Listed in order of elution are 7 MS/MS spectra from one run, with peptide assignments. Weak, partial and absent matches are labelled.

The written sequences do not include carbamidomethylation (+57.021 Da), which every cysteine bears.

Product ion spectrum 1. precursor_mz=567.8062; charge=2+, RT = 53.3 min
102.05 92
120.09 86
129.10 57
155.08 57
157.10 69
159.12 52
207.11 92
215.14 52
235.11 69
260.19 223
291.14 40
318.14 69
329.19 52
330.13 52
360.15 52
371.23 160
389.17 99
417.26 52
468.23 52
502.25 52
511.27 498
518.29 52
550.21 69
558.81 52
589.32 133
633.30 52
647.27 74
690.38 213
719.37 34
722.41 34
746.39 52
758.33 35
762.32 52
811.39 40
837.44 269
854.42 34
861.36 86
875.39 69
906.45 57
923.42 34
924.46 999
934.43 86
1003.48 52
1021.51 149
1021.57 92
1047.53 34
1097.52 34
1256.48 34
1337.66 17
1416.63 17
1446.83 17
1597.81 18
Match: LPSFTAEELK (0.99)
Labelled peaks:
102.05 92 E immonium
120.09 86 ?
129.10 57 y1-18
155.08 57 ?
157.10 69 ?
159.12 52 ?
207.11 92 int. SF-28
215.14 52 ?
235.11 69 int. SF
260.19 223 y2
291.14 40 ?
318.14 69 ?
329.19 52 ?
330.13 52 ?
360.15 52 ?
371.23 160 y3-18
389.17 99 ?
417.26 52 ?
468.23 52 ?
502.25 52 ?
511.27 498 y9^2
518.29 52 ?
550.21 69 ?
558.81 52 p-18^2
589.32 133 y5
633.30 52 ?
647.27 74 ?
690.38 213 y6
719.37 34 ?
722.41 34 ?
746.39 52 ?
758.33 35 ?
762.32 52 ?
811.39 40 ?
837.44 269 y7
854.42 34 ?
861.36 86 ?
875.39 69 ?
906.45 57 y8-18
923.42 34 ?
924.46 999 y8
934.43 86 ?
1003.48 52 ?
1021.51 149 y9
1021.57 92 ?
1047.53 34 ?
1097.52 34 ?
1256.48 34 ?
1337.66 17 ?
1416.63 17 ?
1446.83 17 ?
1597.81 18 ?

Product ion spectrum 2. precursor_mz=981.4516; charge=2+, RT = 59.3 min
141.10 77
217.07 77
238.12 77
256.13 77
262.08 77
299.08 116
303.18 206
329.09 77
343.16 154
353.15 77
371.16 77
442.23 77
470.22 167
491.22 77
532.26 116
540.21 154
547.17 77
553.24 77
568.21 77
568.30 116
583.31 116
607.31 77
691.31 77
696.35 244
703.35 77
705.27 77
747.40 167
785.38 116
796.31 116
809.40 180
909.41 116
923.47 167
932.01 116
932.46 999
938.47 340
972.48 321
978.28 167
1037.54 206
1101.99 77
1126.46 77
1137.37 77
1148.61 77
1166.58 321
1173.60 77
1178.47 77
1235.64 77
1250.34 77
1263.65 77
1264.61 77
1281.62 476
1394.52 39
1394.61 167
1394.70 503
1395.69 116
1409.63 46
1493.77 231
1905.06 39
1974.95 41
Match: S(ph)DSVVIDEVELQQHQR (0.85); else SDS(ph)VVIDEVELQQHQR (0.15)
Too few site-determining ions to place the modification firmly.
Labelled peaks (first sequence):
141.10 77 ?
217.07 77 ?
238.12 77 ?
256.13 77 ?
262.08 77 ?
299.08 116 ?
303.18 206 y2
329.09 77 ?
343.16 154 ?
353.15 77 ?
371.16 77 b4-98
442.23 77 ?
470.22 167 b5-98
491.22 77 ?
532.26 116 ?
540.21 154 a5
547.17 77 ?
553.24 77 ?
568.21 77 b5
568.30 116 y4
583.31 116 b6-98
607.31 77 ?
691.31 77 ?
696.35 244 y5
703.35 77 ?
705.27 77 ?
747.40 167 y12^2
785.38 116 ?
796.31 116 b7
809.40 180 ?
909.41 116 ?
923.47 167 ?
932.01 116 ?
932.46 999 p-98^2
938.47 340 y7
972.48 321 ?
978.28 167 ?
1037.54 206 y8
1101.99 77 ?
1126.46 77 ?
1137.37 77 ?
1148.61 77 ?
1166.58 321 y9
1173.60 77 ?
1178.47 77 ?
1235.64 77 ?
1250.34 77 ?
1263.65 77 ?
1264.61 77 y10-17
1281.62 476 y10
1394.52 39 ?
1394.61 167 b12
1394.70 503 y11
1395.69 116 ?
1409.63 46 ?
1493.77 231 y12
1905.06 39 ?
1974.95 41 ?

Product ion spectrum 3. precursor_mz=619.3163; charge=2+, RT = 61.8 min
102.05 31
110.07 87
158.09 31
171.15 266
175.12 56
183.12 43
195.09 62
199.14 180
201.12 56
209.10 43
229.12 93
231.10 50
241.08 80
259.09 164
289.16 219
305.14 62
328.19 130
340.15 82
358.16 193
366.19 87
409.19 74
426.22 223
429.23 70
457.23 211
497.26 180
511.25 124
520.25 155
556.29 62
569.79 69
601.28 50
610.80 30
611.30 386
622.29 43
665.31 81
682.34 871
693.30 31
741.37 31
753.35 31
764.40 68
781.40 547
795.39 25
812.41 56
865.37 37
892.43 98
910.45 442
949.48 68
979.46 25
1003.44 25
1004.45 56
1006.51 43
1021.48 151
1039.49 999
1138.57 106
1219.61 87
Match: VVEEVANAHGGR (0.99)
Labelled peaks:
102.05 31 E immonium
110.07 87 H immonium
158.09 31 y1-17
171.15 266 a2
175.12 56 y1
183.12 43 ?
195.09 62 int. HG
199.14 180 b2
201.12 56 ?
209.10 43 int. AH
229.12 93 int. VE
231.10 50 int. EE-28
241.08 80 int. EE-18
259.09 164 int. EE
289.16 219 y3
305.14 62 ?
328.19 130 b3
340.15 82 int. VEE-18
358.16 193 int. VEE
366.19 87 ?
409.19 74 y4-17
426.22 223 y4
429.23 70 a4
457.23 211 b4
497.26 180 y5
511.25 124 y10-18^2
520.25 155 y10^2
556.29 62 b5
569.79 69 y11^2
601.28 50 ?
610.80 30 p-17^2
611.30 386 y6
622.29 43 ?
665.31 81 y7-17
682.34 871 y7
693.30 31 ?
741.37 31 b7
753.35 31 ?
764.40 68 ?
781.40 547 y8
795.39 25 b8-17
812.41 56 b8
865.37 37 ?
892.43 98 y9-18
910.45 442 y9
949.48 68 b9
979.46 25 ?
1003.44 25 ?
1004.45 56 ?
1006.51 43 b10
1021.48 151 y10-18
1039.49 999 y10
1138.57 106 y11
1219.61 87 ?

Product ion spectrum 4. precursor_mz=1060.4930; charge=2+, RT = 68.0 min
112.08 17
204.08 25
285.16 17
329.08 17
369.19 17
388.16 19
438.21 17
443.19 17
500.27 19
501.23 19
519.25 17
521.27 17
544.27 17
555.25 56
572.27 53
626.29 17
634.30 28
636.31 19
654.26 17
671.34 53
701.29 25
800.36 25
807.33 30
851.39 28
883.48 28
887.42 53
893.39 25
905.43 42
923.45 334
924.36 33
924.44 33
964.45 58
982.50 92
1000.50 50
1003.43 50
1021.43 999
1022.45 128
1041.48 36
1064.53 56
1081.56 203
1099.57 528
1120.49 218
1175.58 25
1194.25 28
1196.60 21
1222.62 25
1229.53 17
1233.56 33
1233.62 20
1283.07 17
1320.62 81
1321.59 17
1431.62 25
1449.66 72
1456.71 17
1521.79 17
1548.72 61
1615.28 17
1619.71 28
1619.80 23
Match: SENGLAVESIVPPPASS(ph)EEK (0.50); else SENGLAVESIVPPPAS(ph)SEEK (0.40)
Too few site-determining ions to place the modification firmly.
Labelled peaks (first sequence):
112.08 17 ?
204.08 25 ?
285.16 17 ?
329.08 17 ?
369.19 17 ?
388.16 19 ?
438.21 17 ?
443.19 17 ?
500.27 19 ?
501.23 19 b5
519.25 17 ?
521.27 17 ?
544.27 17 a6
555.25 56 b6-17
572.27 53 b6
626.29 17 ?
634.30 28 ?
636.31 19 ?
654.26 17 ?
671.34 53 b7
701.29 25 ?
800.36 25 ?
807.33 30 ?
851.39 28 ?
883.48 28 ?
887.42 53 b9
893.39 25 ?
905.43 42 ?
923.45 334 y9-98
924.36 33 y8
924.44 33 ?
964.45 58 ?
982.50 92 b10-18
1000.50 50 b10
1003.43 50 y9-18
1021.43 999 y9
1022.45 128 ?
1041.48 36 ?
1064.53 56 ?
1081.56 203 b11-18
1099.57 528 b11
1120.49 218 y10
1175.58 25 ?
1194.25 28 ?
1196.60 21 b12
1222.62 25 y12-98
1229.53 17 ?
1233.56 33 y11
1233.62 20 ?
1283.07 17 ?
1320.62 81 y12
1321.59 17 ?
1431.62 25 ?
1449.66 72 y13
1456.71 17 ?
1521.79 17 y15-98
1548.72 61 y14
1615.28 17 ?
1619.71 28 ?
1619.80 23 ?

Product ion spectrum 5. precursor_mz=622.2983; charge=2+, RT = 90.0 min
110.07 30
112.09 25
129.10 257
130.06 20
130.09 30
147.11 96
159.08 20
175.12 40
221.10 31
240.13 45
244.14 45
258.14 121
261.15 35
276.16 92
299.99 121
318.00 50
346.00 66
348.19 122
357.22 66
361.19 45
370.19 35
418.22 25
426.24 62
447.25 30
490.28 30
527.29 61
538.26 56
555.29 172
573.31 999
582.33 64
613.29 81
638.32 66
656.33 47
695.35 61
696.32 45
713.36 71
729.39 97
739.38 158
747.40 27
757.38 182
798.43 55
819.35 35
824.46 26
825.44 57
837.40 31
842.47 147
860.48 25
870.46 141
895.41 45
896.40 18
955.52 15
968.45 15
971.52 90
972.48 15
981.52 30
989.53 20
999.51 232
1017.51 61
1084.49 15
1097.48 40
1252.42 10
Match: RSIS(ph)ETTLEK (0.85); else RSISET(ph)TLEK (0.05)
Too few site-determining ions to place the modification firmly.
Labelled peaks (first sequence):
110.07 30 ?
112.09 25 R-17 immonium
129.10 257 y1-18
130.06 20 ?
130.09 30 y1-17
147.11 96 y1
159.08 20 ?
175.12 40 ?
221.10 31 ?
240.13 45 ?
244.14 45 b2
258.14 121 y2-18
261.15 35 ?
276.16 92 y2
299.99 121 ?
318.00 50 ?
346.00 66 ?
348.19 122 ?
357.22 66 b3
361.19 45 ?
370.19 35 ?
418.22 25 ?
426.24 62 b4-98
447.25 30 ?
490.28 30 ?
527.29 61 ?
538.26 56 ?
555.29 172 b5-98
573.31 999 p-98^2
582.33 64 ?
613.29 81 p-18^2
638.32 66 ?
656.33 47 b6-98
695.35 61 ?
696.32 45 ?
713.36 71 ?
729.39 97 ?
739.38 158 ?
747.40 27 ?
757.38 182 b7-98
798.43 55 ?
819.35 35 ?
824.46 26 ?
825.44 57 ?
837.40 31 ?
842.47 147 ?
860.48 25 ?
870.46 141 b8-98
895.41 45 ?
896.40 18 ?
955.52 15 ?
968.45 15 b8
971.52 90 ?
972.48 15 ?
981.52 30 ?
989.53 20 y9-98
999.51 232 b9-98
1017.51 61 ?
1084.49 15 ?
1097.48 40 b9
1252.42 10 ?

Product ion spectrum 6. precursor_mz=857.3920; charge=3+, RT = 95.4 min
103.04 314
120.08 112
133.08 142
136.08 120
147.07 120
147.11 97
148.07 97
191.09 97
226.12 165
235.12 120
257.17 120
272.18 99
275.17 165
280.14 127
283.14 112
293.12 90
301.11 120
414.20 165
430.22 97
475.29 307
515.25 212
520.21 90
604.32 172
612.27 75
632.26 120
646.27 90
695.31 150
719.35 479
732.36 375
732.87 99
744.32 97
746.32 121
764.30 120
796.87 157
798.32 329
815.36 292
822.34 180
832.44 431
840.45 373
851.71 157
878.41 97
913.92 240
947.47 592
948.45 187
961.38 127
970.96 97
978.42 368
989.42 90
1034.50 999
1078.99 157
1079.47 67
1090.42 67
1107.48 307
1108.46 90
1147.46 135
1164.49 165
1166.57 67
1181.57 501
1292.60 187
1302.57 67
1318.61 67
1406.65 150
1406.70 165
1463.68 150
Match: DANLTDNAYEGPQFSDLDESLQK (0.99)
Labelled peaks:
103.04 314 ?
120.08 112 F immonium
133.08 142 ?
136.08 120 Y immonium
147.07 120 ?
147.11 97 y1
148.07 97 ?
191.09 97 ?
226.12 165 int. PQ
235.12 120 ?
257.17 120 ?
272.18 99 ?
275.17 165 y2
280.14 127 ?
283.14 112 int. GPQ
293.12 90 int. YE
301.11 120 b3
414.20 165 b4
430.22 97 ?
475.29 307 y4
515.25 212 b5
520.21 90 ?
604.32 172 y5
612.27 75 b6-18
632.26 120 ?
646.27 90 ?
695.31 150 ?
719.35 479 y6
732.36 375 y13^2
732.87 99 ?
744.32 97 b7
746.32 121 ?
764.30 120 ?
796.87 157 y14^2
798.32 329 b8-17
815.36 292 b8
822.34 180 ?
832.44 431 y7
840.45 373 ?
851.71 157 p-17^3
878.41 97 y15^2
913.92 240 y16^2
947.47 592 y8
948.45 187 ?
961.38 127 b9-17
970.96 97 y17^2
978.42 368 b9
989.42 90 ?
1034.50 999 y9
1078.99 157 y19^2
1079.47 67 a10
1090.42 67 b10-17
1107.48 307 b10
1108.46 90 ?
1147.46 135 b11-17
1164.49 165 b11
1166.57 67 ?
1181.57 501 y10
1292.60 187 y11-17
1302.57 67 ?
1318.61 67 ?
1406.65 150 ?
1406.70 165 y12
1463.68 150 y13

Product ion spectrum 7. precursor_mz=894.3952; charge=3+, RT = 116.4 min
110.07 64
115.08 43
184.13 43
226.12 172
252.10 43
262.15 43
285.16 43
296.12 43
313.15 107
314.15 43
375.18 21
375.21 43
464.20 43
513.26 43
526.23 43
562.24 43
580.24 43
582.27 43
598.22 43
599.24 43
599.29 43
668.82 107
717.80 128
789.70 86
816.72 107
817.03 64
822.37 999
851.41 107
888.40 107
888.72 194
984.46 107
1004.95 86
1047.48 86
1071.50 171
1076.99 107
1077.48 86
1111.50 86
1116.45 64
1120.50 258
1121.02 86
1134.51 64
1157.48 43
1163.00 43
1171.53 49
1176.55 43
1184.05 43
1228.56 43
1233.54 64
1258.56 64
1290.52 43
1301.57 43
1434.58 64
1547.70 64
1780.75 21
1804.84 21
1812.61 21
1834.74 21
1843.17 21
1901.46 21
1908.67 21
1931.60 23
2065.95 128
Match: DTPQSSGSSSTVLPSGS(ph)RPSSSYSSR (0.20); else DTPQSSGSSSTVLPSGSRPSS(ph)SYSSR (0.20); else DTPQSSGSSSTVLPS(ph)GSRPSSSYSSR (0.20); else DTPQSSGSSSTVLPSGSRPS(ph)SSYSSR (0.15)
Too few site-determining ions to place the modification firmly.
Labelled peaks (first sequence):
110.07 64 ?
115.08 43 ?
184.13 43 ?
226.12 172 ?
252.10 43 ?
262.15 43 y2
285.16 43 ?
296.12 43 b3-18
313.15 107 int. PQS
314.15 43 ?
375.18 21 ?
375.21 43 ?
464.20 43 ?
513.26 43 ?
526.23 43 ?
562.24 43 ?
580.24 43 ?
582.27 43 y5-17
598.22 43 ?
599.24 43 b6-17
599.29 43 y5
668.82 107 y13-98^2
717.80 128 y13^2
789.70 86 ?
816.72 107 ?
817.03 64 ?
822.37 999 ?
851.41 107 ?
888.40 107 p-18^3
888.72 194 p-17^3
984.46 107 y20-98^2
1004.95 86 y19^2
1047.48 86 ?
1071.50 171 y22-98^2
1076.99 107 y21^2
1077.48 86 ?
1111.50 86 y22-18^2
1116.45 64 ?
1120.50 258 y22^2
1121.02 86 ?
1134.51 64 b12
1157.48 43 ?
1163.00 43 ?
1171.53 49 ?
1176.55 43 ?
1184.05 43 y24-98^2
1228.56 43 ?
1233.54 64 ?
1258.56 64 ?
1290.52 43 ?
1301.57 43 ?
1434.58 64 y13
1547.70 64 y14
1780.75 21 ?
1804.84 21 ?
1812.61 21 ?
1834.74 21 ?
1843.17 21 ?
1901.46 21 ?
1908.67 21 ?
1931.60 23 ?
2065.95 128 y20

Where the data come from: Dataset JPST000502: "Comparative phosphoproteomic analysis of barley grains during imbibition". Embryos from imbibed half-grains were extracted in 8 M urea, digested with Lys-C and trypsin, and SDB-XC desalted. Phosphopeptides were enriched by HAMMOC titania tips and analysed by LC-MS/MS on a TripleTOF 5600. Sample details: organism: Hordeum vulgare; strain: Golden Promise; material: embryo; extract: phosphopeptide enrichment (HAMMOC, titania). Digestion of the proteins employed trypsin. Instrument used: TripleTOF 5600.